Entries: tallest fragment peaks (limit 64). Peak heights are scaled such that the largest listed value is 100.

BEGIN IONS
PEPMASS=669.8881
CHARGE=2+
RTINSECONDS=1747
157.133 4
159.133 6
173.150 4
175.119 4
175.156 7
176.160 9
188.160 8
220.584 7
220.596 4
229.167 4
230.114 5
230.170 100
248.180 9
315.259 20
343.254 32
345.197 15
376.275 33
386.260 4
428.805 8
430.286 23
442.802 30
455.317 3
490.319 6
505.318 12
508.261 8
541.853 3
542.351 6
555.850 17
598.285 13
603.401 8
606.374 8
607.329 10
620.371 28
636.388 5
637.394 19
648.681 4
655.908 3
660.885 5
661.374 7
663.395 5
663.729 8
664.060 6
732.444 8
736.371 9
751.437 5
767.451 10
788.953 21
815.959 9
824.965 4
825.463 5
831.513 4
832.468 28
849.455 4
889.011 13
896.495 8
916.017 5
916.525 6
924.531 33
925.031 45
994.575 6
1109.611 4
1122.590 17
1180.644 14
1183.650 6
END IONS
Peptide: (tmt)-DYVELNK(tmt) [99%]
Modifications: a TMT 6/10/11-plex tag on the N-terminus and a TMT 6/10/11-plex tag on K7 | Chemical formula: C55[13C]8H101N11[15N]2O18 | Mass error: +1.5 ppm | Intensity explained: 28% | Bonds covered: 6 of 6 | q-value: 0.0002 | Species: Oceanidesulfovibrio marinus
Assigned peaks: 376.28 = y1, 490.32 = y2, 603.40 = y3, 732.44 = y4, 831.51 = y5, 994.58 = y6, 345.20 = b1, 508.26 = b2, 607.33 = b3, 736.37 = b4, 849.46 = b5, 660.89 = parent-18^2, 661.37 = parent-17^2, 230.17 = tag ion

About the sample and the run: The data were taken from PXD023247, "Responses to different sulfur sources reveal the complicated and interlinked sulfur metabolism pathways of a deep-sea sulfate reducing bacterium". Species: Oceanidesulfovibrio marinus. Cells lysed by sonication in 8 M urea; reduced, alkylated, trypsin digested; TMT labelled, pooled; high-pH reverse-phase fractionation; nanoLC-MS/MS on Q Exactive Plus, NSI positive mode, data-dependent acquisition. The enzyme used for digestion was trypsin. Tandem mass spectra were obtained on Q Exactive Plus by means of HCD fragmentation.